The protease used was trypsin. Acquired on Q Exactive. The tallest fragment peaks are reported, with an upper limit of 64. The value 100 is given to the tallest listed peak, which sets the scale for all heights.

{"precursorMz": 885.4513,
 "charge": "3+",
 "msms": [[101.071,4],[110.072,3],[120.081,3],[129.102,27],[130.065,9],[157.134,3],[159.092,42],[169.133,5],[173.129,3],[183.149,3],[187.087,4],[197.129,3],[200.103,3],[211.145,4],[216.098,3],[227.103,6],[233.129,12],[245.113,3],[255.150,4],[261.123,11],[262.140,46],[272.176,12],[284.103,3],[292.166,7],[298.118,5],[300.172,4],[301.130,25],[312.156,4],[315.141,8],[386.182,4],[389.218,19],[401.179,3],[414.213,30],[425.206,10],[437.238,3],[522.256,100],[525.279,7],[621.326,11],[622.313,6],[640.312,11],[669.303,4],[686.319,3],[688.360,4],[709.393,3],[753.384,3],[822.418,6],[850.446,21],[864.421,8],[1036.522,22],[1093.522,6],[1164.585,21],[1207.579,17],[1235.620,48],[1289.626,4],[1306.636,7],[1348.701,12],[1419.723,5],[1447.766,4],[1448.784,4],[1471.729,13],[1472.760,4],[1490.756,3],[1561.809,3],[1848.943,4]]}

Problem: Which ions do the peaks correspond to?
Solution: 262.14 y2, 425.21 y3, 522.26 y4, 621.33 y5, 864.42 y7, 1093.52 y9, 1207.58 y10, 1306.64 y11, 1419.72 y12, 1490.76 y13, 301.13 b2, 414.21 b3, 640.31 b5, 850.45 b7, 1036.52 b8, 1164.59 b9, 1235.62 b10, 1348.70 b11, 1447.77 b12, 1561.81 b13, 245.11 y2-NH3, 1289.63 y11-NH3, 1472.76 y13-H2O, 169.13 internal VP-CO, 183.15 internal LP-CO, 197.13 internal VP, 200.10 internal QA, 211.15 internal LP, 216.10 internal NT, 227.10 internal PE, 233.13 internal PY-CO, 261.12 internal PY, 272.18 internal LW-CO, 292.17 internal YK, 300.17 internal LW, 386.18 internal WQA, 389.22 internal PYK, 401.18 internal NTQG, 437.24 internal LPEP, 525.28 internal PLWQ, 101.07 Imm-Q, 110.07 Imm-H, 159.09 Imm-W

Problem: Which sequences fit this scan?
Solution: YHLPEPLWQAIVNTQGWVPYKD
Posterior probability: 0.99